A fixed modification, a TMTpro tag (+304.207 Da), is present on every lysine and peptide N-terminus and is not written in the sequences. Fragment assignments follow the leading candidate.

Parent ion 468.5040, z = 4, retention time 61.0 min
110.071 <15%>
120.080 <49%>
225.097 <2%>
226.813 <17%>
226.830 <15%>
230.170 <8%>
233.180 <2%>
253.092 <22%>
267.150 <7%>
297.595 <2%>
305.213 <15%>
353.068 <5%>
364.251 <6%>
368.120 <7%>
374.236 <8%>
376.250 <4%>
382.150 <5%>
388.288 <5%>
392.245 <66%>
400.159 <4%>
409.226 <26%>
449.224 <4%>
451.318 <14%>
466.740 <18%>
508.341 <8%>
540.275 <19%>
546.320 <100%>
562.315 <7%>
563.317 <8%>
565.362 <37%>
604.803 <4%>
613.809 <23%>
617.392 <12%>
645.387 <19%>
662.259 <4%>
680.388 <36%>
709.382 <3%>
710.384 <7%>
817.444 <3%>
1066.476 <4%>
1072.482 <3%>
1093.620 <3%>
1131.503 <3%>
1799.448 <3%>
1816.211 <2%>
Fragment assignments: imm. H at 110.071; imm. F at 120.080; internal DH-CO at 225.097; internal DH at 253.092; tag ion at 305.213; a1 at 364.251; internal DHD at 368.120; b1 at 392.245; internal FDH at 400.159; y5 2+ at 409.226; y1 at 451.318; y6 2+ at 466.740; y2 at 508.341; y7 2+ at 540.275; b3 at 546.320; y3 at 565.362; y8-H2O 2+ at 604.803; y8 2+ at 613.809; a4 at 617.392; b4 at 645.387; y4 at 680.388; y5 at 817.444
Candidate: SPGVFFDHDGGK
Est. probability: 0.99
Mods: only the fixed ones
Share of listed intensity explained: 79%
Bond coverage: 10 of 11
Protein match: DNA-directed RNA polymerase subunit beta (rpoB, Q6MJ09)
Protein's organism: Bdellovibrio bacteriovorus
Neutral mass: 1869.987 Da
Stretches of unproven order: P2-G3

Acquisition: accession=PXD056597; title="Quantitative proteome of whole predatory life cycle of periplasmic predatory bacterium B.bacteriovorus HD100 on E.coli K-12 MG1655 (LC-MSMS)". Organism: Bdellovibrio bacteriovorus HD100. Sample conditions: strain: HD100 and K-12 MG1655; material: cell pellet; genotype: wild type; medium: Ca/HEPES buffer. Proteins were cut into peptides with trypsin. Run on Orbitrap Fusion Lumos.